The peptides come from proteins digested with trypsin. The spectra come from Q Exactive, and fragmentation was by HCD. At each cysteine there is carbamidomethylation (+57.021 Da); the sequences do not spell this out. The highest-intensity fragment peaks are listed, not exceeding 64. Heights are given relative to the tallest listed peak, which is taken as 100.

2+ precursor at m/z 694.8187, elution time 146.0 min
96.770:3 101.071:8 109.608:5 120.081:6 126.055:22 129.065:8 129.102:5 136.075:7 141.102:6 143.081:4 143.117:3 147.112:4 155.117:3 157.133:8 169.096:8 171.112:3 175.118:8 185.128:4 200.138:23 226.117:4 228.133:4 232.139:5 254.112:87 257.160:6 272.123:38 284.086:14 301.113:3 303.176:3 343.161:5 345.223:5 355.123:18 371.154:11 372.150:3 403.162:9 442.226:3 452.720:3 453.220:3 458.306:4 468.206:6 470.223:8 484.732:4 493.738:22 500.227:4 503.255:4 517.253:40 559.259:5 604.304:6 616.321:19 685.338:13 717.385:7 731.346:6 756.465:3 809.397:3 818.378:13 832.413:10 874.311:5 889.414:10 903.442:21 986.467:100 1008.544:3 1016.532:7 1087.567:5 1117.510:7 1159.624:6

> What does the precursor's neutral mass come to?
1387.623 Da, where the mass equals 2 times (m/z − 1.00728).

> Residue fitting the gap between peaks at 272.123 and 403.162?
With a residue mass of 131.040, methionine (M) matches the gap of 131.039.

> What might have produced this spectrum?
[Acetyl]-TQMPASDVPGMGR, probability 0.99

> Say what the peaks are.
- 101.071: imm(Q)
- 141.102: PA-CO internal
- 169.096: PA internal
- 175.118: y1
- 232.139: y2
- 254.112: b2-H2O
- 272.123: b2
- 371.154: PASD internal
- 403.162: b3
- 470.223: PASDV internal
- 484.732: y10-H2O++
- 493.738: y10++
- 517.253: y5
- 559.259: y11++
- 616.321: y6
- 731.346: y7
- 818.378: y8
- 889.414: y9
- 986.467: y10
- 1117.510: y11